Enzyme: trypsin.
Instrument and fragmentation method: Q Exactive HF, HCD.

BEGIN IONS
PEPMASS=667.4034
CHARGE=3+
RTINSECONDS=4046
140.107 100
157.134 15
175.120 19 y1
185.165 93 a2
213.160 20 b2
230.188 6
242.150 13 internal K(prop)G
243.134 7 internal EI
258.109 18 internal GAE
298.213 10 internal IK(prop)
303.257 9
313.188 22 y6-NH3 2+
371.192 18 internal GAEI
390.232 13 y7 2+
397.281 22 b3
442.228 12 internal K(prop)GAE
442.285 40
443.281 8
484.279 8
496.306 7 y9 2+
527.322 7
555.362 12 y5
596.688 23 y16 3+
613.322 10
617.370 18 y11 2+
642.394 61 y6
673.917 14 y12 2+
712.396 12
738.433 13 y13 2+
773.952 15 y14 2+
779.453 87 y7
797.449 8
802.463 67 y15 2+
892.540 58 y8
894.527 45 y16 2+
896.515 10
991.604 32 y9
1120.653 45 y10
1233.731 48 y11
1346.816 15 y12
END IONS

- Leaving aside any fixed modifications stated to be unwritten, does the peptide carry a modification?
  Yes, the peptide bears propionylation on K3.

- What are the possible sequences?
  - VIK(prop)GAEILEVLHSLPAVR, probability 0.90